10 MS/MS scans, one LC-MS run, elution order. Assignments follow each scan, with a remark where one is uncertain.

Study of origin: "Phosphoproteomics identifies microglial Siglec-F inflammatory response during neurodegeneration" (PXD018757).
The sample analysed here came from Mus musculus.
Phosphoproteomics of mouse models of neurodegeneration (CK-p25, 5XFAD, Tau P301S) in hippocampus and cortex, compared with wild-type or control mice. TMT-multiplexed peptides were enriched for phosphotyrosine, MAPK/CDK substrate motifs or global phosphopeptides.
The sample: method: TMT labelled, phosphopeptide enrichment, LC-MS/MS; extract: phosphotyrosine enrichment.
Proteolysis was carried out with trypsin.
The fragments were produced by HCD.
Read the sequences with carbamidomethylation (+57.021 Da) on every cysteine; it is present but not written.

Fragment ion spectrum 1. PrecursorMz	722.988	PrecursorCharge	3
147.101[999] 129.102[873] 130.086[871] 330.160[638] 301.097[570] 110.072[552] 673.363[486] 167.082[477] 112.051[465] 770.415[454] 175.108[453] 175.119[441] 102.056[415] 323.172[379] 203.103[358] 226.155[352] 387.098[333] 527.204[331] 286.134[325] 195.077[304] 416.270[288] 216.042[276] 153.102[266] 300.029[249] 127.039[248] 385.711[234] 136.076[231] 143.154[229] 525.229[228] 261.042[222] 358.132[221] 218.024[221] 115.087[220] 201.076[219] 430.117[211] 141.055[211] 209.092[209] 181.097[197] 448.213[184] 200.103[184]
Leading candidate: TTPS[Phospho]PKT[Phospho]PPGSGEPPKSGER (prob. 60%); else TTPSPKT[Phospho]PPGS[Phospho]GEPPKSGER (prob. 10%); else TTPS[Phospho]PKTPPGS[Phospho]GEPPKSGER (prob. 10%); else something else (prob. 20%)
Measured neutral mass: 2165.942 Da
Peak assignments under the best match: 102.06 [imm. E]; 175.11 [a2]; 175.12 [y1]; 181.10 [y3++]; 203.10 [b2]; 385.71 [y7++]; 448.21 [y4]; 673.36 [y6]; 770.42 [y7]

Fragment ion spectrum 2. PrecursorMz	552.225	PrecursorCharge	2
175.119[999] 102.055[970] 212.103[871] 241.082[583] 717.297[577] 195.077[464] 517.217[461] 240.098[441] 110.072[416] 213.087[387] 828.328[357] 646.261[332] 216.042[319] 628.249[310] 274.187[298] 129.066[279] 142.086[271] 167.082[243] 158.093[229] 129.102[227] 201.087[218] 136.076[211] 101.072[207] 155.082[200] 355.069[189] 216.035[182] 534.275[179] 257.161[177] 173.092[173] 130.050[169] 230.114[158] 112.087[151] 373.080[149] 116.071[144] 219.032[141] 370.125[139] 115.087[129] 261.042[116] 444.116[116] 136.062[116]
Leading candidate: QEEAEY[Phospho]VR (prob. 99%)
Modifications: phosphorylation on Y6
Intensity explained: 63%
Measured neutral mass: 1102.435 Da
Residues whose order the peaks leave open: Q1-E3
Peak assignments: 101.07 [a1]; 102.06 [imm. E]; 112.09 [imm. R-NH3]; 136.08 [imm. Y]; 158.09 [y1-NH3]; 173.09 [internal EA-CO]; 175.12 [y1]; 201.09 [internal EA]; 216.04 [imm. Y(ph)]; 230.11 [a2]; 240.10 [b2-H2O]; 241.08 [b2-NH3]; 257.16 [y2-NH3]; 274.19 [y2]; 355.07 [internal EY[Phospho]-H2O]; 370.13 [b3-NH3]; 373.08 [internal EY[Phospho]]; 444.12 [internal AEY[Phospho]]; 517.22 [y3]; 628.25 [y4-H2O]; 646.26 [y4]; 717.30 [y5]; 828.33 [y6-H2O]

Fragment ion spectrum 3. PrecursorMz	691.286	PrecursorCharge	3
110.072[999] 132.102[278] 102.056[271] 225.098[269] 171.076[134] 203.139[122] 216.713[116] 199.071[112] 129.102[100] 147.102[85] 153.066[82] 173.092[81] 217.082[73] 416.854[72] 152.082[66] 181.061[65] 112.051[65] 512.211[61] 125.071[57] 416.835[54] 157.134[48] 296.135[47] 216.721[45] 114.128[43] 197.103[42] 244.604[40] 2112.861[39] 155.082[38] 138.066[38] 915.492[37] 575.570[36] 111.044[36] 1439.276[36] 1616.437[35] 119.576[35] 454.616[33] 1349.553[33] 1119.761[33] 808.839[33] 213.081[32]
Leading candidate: HSATDKRDSEEES[Phospho]ESTAL (prob. 35%); else HSATDKRDSEEESES[Phospho]TAL (prob. 30%); else HSATDKRDSEEESEST[Phospho]AL (prob. 15%); else HSATDKRDS[Phospho]EEESESTAL (prob. 10%)
Measured neutral mass: 2070.836 Da
Peak assignments under the best match: 102.06 [imm. E]; 110.07 [imm. H]; 132.10 [y1]; 155.08 [internal AT-H2O]; 173.09 [internal AT]; 197.10 [a2]; 199.07 [internal TD-H2O]; 203.14 [y2]; 217.08 [internal TD]; 225.10 [b2]; 296.14 [b3]; 512.21 [b5]

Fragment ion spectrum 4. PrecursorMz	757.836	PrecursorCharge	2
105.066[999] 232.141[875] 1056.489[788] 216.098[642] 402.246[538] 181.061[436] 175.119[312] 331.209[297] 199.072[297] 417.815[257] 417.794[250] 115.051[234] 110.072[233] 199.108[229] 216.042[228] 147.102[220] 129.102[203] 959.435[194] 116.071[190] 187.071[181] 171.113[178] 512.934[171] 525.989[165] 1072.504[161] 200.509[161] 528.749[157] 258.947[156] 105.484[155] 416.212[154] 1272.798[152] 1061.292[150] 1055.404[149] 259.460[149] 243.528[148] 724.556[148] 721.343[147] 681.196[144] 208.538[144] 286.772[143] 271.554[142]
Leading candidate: SQGGEPTY[Phospho]NVAVGR (prob. 98%)
Modifications: phosphorylation on Y8
Intensity explained: 41%
Measured neutral mass: 1513.657 Da
Residues whose order the peaks leave open: S1-Q2, G3-E5, T7-V10
Peak assignments: 175.12 [y1]; 199.07 [b2-NH3]; 216.04 [imm. Y(ph)]; 216.10 [b2]; 232.14 [y2]; 331.21 [y3]; 402.25 [y4]; 528.75 [y9++]; 959.44 [y8]; 1056.49 [y9]

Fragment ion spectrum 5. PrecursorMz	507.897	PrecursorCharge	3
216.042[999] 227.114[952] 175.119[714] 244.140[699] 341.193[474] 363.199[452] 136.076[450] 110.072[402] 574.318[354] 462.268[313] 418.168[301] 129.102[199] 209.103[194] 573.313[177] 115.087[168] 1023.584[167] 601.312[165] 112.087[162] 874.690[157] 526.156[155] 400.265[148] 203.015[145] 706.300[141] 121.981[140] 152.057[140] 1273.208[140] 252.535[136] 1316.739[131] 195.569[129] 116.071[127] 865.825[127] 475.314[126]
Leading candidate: SRPPYT[Phospho]DYVSTR (prob. 50%); else SRPPYTDY[Phospho]VSTR (prob. 45%)
Measured neutral mass: 1520.669 Da
Peak assignments under the best match: 112.09 [imm. R-NH3]; 136.08 [imm. Y]; 175.12 [y1]; 227.11 [b2-NH3]; 244.14 [b2]; 341.19 [b3]; 363.20 [y3]; 462.27 [y4]; 573.31 [a5]; 601.31 [b5]

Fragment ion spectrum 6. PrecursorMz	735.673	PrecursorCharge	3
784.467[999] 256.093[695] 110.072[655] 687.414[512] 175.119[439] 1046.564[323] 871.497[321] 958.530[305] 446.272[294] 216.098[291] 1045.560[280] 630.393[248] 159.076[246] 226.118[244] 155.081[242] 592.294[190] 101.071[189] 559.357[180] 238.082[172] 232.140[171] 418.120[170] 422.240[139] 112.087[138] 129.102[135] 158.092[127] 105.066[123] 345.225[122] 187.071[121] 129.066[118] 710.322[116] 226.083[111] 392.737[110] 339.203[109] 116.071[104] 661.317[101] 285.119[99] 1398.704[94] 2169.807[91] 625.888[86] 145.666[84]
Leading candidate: DAS[Phospho]PGRGSHSQSSSPGALTLGR (prob. 90%); else DASPGRGS[Phospho]HSQSSSPGALTLGR (prob. 5%)
Modifications: phosphorylation on S3
Intensity explained: 84%
Measured neutral mass: 2203.997 Da
Residues whose order the peaks leave open: D1-A2, S3-Q11
Peak assignments under the best match: 101.07 [imm. Q]; 110.07 [imm. H]; 112.09 [imm. R-NH3]; 129.07 [internal GA]; 155.08 [internal PG]; 158.09 [y1-NH3]; 159.08 [a2]; 175.12 [y1]; 187.07 [b2]; 216.10 [internal SQ]; 226.12 [internal PGA]; 232.14 [y2]; 256.09 [b3-H3PO4]; 339.20 [internal PGAL]; 345.23 [y3]; 392.74 [y8++]; 446.27 [y4]; 559.36 [y5]; 592.29 [internal PGRGSH]; 630.39 [y6]; 687.41 [y7]; 710.32 [b8-H3PO4]; 784.47 [y8]; 871.50 [y9]; 958.53 [y10]; 1045.56 [y11]; 1046.56 [y11 M+1]

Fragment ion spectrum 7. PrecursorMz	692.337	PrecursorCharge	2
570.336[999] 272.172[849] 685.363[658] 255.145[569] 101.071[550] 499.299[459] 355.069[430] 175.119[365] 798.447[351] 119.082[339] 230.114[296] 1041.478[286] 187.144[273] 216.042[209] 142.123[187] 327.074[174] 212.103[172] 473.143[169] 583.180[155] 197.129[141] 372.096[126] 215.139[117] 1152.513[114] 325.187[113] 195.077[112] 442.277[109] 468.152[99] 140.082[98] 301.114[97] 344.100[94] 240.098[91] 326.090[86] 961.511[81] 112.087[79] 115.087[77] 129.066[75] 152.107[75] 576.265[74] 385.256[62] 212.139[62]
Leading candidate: ITQY[Phospho]LDAGGIPR (prob. 95%)
Modifications: phosphorylation on Y4
Intensity explained: 78%
Measured neutral mass: 1382.659 Da
Residues whose order the peaks leave open: I1-T2
Peak assignments: 101.07 [imm. Q]; 112.09 [imm. R-NH3]; 129.07 [internal AG]; 175.12 [y1]; 187.14 [a2]; 197.13 [b2-H2O]; 212.10 [internal TQ-H2O]; 215.14 [b2]; 216.04 [imm. Y(ph)]; 230.11 [internal TQ]; 255.15 [y2-NH3]; 272.17 [y2]; 301.11 [internal DAGG]; 325.19 [b3-H2O]; 344.10 [internal QY[Phospho]-CO]; 372.10 [internal QY[Phospho]]; 385.26 [y3]; 442.28 [y4]; 473.14 [internal TQY[Phospho]]; 499.30 [y5]; 570.34 [y6]; 576.27 [y10-H2O++]; 685.36 [y7]; 798.45 [y8]; 1041.48 [y9]; 1152.51 [y10-NH3]

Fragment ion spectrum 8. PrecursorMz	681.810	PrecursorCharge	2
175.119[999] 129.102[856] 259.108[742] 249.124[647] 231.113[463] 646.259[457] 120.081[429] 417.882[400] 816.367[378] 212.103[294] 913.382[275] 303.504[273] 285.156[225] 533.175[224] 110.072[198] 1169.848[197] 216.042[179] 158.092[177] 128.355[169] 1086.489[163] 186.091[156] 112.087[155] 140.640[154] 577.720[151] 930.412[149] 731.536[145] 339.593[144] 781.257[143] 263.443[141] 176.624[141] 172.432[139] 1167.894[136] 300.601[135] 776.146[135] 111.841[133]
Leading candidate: EFGVNGLIY[Phospho]DR (prob. 99%)
Modifications: phosphorylation on Y9
Intensity explained: 52%
Measured neutral mass: 1361.605 Da
Residues whose order the peaks leave open: E1-F2, G3-V4, G6-L7, Y9-D10
Peak assignments: 112.09 [imm. R-NH3]; 120.08 [imm. F]; 158.09 [y1-NH3]; 175.12 [y1]; 216.04 [imm. Y(ph)]; 249.12 [a2]; 259.11 [b2-H2O]; 285.16 [internal NGL]; 533.18 [y3]; 646.26 [y4]; 816.37 [y6]; 913.38 [y7-NH3]; 930.41 [y7]; 1086.49 [y9]

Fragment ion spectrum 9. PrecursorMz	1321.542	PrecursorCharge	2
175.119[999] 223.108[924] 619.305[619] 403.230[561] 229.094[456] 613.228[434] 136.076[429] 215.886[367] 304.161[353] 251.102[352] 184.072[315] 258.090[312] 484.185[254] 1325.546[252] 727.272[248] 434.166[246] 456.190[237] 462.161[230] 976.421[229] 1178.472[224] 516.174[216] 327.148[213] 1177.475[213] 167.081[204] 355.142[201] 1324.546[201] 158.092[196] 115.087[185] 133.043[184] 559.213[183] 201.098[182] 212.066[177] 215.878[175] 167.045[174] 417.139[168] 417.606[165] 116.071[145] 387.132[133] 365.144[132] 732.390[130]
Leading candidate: SYNNPPCEENLFSDY[Phospho]ISEVER (prob. 60%); else SYNNPPCEENLFS[Phospho]DYISEVER (prob. 30%)
Measured neutral mass: 2641.069 Da
Peak assignments under the best match: 133.04 [imm. C(cam)]; 136.08 [imm. Y]; 158.09 [y1-NH3]; 175.12 [y1]; 201.10 [internal NN-CO]; 223.11 [a2]; 229.09 [internal NN]; 251.10 [b2]; 258.09 [internal PC]; 304.16 [y2]; 355.14 [internal PPC]; 365.14 [b3]; 387.13 [internal PCE]; 403.23 [y3]; 462.16 [b4-NH3]; 484.19 [internal PPCE]; 516.17 [internal PCEE]; 559.21 [b5-NH3]; 613.23 [internal PPCEE]; 619.31 [y5]; 727.27 [internal PPCEEN]; 732.39 [y6]; 1177.48 [y9]; 1178.47 [y9 M+1]; 1324.55 [y10]; 1325.55 [y10 M+1]

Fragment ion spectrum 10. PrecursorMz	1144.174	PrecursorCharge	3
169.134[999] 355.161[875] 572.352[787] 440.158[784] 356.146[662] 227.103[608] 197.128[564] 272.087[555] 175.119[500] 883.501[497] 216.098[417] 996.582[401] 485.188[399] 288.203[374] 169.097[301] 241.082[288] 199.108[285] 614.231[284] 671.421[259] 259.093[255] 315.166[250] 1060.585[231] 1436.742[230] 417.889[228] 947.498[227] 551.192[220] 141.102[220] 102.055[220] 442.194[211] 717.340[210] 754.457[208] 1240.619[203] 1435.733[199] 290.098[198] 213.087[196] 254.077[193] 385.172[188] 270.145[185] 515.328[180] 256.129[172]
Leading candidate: DSSLSQVCSPAADPEEEEPVY[Phospho]IEM[Oxidation]VGNILR (prob. 60%); else DSSLSQVCS[Phospho]PAADPEEEEPVYIEM[Oxidation]VGNILR (prob. 25%)
Measured neutral mass: 3429.500 Da
Peak assignments under the best match: 102.06 [imm. E]; 175.12 [y1]; 256.13 [internal SPA]; 272.09 [b3-H2O]; 288.20 [y2]; 290.10 [b3]; 315.17 [internal SQV]; 355.16 [internal PAAD]; 356.15 [internal PEE]; 385.17 [b4-H2O]; 440.16 [internal PVY[Phospho]]; 485.19 [internal PEEE]; 515.33 [y4]; 572.35 [y5]; 614.23 [internal PEEEE]; 671.42 [y6]; 717.34 [b7]; 754.46 [y7-CH4SO]; 883.50 [y8-CH4SO]; 947.50 [y8]; 996.58 [y9-CH4SO]; 1060.59 [y9]; 1435.73 [y12-CH4SO]; 1436.74 [y12-CH4SO M+1]